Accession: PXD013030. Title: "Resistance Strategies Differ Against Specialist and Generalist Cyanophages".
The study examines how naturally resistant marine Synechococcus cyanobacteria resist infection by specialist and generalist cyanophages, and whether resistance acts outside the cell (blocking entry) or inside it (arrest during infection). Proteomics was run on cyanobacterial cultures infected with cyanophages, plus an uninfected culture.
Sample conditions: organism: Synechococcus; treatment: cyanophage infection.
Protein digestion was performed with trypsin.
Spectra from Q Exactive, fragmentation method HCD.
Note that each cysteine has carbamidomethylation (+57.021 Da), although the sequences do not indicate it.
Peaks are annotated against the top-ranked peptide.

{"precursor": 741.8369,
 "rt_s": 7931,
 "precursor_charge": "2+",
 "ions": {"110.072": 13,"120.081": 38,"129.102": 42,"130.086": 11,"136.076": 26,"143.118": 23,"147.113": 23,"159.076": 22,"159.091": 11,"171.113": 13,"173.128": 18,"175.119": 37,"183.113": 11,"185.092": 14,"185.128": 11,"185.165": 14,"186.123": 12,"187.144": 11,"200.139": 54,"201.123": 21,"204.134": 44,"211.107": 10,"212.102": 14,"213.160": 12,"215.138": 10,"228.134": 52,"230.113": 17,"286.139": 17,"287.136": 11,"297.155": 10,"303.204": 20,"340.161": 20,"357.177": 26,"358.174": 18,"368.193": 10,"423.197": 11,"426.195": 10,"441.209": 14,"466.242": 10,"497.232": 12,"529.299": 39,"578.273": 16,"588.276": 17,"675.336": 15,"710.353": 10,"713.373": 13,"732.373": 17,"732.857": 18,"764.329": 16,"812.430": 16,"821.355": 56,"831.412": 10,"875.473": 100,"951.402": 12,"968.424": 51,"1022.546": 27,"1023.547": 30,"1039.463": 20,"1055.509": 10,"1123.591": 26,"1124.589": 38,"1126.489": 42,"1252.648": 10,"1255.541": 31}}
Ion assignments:
120.081 imm F
175.119 y(1)
200.139 a(2)
211.107 b(2)-NH3
228.134 b(2)
357.177 b(3)
426.195 b(4)-H2O
497.232 b(5)-H2O
578.273 y(5)
764.329 y(7)
821.355 y(8)
951.402 y(9)-NH3
968.424 y(9)
1039.463 y(10)
1126.489 y(11)
1255.541 y(12)
Peptide call: NLESAFGGESMANR (prob. 99%)
Modifications: none
Molecular formula: C60H95N19O23S
Calculated monoisotopic mass: 1481.6569 Da
Error: +1.6 ppm
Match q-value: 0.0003
Measured neutral mass: 1481.659 Da
Peptide ends: one end was not made by the enzyme